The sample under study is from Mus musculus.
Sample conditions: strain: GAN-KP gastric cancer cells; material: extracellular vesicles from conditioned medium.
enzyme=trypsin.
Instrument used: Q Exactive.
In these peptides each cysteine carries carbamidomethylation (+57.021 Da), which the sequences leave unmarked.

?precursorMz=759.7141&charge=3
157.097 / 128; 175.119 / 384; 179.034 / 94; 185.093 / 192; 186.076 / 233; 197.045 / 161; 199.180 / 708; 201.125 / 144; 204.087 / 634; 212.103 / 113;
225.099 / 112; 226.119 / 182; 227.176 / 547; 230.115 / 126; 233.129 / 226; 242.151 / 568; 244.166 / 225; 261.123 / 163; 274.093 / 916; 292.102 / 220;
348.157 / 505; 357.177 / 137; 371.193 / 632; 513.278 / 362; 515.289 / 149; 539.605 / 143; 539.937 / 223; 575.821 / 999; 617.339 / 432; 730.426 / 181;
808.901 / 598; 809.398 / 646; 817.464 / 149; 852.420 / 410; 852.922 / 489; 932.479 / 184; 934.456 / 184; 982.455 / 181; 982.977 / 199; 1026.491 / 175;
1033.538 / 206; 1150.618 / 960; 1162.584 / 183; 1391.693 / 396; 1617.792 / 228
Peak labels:
199.18  a2
809.40  y14²⁺+i
808.90  y14²⁺
227.18  b2
348.16  internal-SPY
852.92  y15²⁺+i
617.34  y5
852.42  y15²⁺
1391.69  y12
175.12  y1
1033.54  y9
932.48  y8
1162.58  y10
982.46  y17²⁺
730.43  y6
817.46  y7
Possible peptides:
1. LLSPYSPQTQETDSIGQKER - 90%
Mods: none
Theoretical neutral mass: 2276.1285 Da
Precursor mass error: -3.5 ppm
Matched intensity: 41%
Backbone bonds with an ion: 12 of 19